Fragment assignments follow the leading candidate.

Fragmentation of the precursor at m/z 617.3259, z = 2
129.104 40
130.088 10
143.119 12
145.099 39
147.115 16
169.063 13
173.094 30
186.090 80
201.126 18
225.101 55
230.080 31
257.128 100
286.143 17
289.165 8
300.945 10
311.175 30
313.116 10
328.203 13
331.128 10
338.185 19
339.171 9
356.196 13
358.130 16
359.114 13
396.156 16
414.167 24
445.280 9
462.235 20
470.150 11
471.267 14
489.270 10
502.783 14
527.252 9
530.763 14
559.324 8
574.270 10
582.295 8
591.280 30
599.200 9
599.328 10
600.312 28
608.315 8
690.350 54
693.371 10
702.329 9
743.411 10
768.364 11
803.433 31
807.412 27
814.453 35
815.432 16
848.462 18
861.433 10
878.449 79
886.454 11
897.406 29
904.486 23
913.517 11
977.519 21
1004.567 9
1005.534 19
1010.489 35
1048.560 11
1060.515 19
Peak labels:
147.115 y1+
445.280 y4+
693.371 y6+
807.412 y7+
878.449 y8+
977.519 y9+
489.270 y9++
1048.560 y10+
186.090 b2+
257.128 b3+
356.196 b4+
129.104 y1-H2O+
130.088 y1-NH3+
743.411 y7-CH4SO+
814.453 y8-CH4SO+
861.433 y8-NH3+
913.517 y9-CH4SO+
169.063 b2-NH3+
338.185 b4-H2O+
339.171 b4-NH3+
328.203 a4+
608.315 precursor-H2O++
Candidate: ANAVANTM[Oxidation]GQIK (prob. 99%)
Mods: oxidation on M8
Intensity explained: 41%
Backbone bonds with an ion: 7 of 11

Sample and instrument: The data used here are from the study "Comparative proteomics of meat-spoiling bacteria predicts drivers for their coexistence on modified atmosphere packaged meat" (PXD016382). Sample conditions: material: bacterial cells; medium: meat simulation medium; time: exponential growth phase. The proteins were cleaved with trypsin. MS2 spectra: HCD, acquired on Q Exactive HF-X.